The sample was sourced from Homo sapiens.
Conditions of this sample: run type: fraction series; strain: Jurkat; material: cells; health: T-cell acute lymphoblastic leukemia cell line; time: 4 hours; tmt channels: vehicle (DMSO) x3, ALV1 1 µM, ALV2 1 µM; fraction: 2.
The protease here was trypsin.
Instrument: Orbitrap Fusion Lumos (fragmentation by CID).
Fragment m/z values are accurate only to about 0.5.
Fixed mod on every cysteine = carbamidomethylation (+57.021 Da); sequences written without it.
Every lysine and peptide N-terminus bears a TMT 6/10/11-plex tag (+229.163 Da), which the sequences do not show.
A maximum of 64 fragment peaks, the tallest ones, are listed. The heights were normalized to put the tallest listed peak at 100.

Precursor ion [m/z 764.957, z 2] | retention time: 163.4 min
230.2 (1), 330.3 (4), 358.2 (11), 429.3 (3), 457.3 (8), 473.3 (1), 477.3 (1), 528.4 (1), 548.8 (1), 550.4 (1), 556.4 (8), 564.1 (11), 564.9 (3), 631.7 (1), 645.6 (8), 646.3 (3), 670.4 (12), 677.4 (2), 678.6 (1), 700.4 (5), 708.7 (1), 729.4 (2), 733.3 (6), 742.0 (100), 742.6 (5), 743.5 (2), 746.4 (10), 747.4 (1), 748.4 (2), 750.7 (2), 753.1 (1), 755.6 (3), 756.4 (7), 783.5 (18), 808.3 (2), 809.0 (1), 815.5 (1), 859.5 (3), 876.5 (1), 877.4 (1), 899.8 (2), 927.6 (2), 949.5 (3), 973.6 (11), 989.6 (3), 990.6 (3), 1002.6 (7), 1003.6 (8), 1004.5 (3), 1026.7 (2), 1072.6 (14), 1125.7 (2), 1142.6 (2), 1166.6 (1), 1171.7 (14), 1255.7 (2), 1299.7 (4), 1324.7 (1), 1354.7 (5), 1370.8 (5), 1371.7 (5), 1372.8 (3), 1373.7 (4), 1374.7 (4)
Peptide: QVVNIPS[Formyl]FIVR [more likely than not]
Measured neutral mass: 1527.899 Da
Annotation:
* 783.5 = b5+
* 1171.7 = y10+
* 1072.6 = y9+
* 670.4 = b4+
* 358.2 = b1+
* 973.6 = y8+
* 746.4 = y6+
* 457.3 = b2+
* 556.4 = b3+
* 1354.7 = b10+
* 330.3 = a1+
* 859.5 = y7+
* 429.3 = a2+
* 1125.7 = b8-NH3+
* 1142.6 = b8+
* 1255.7 = b9+
* 747.4 = y6+ 13C
* 528.4 = a3+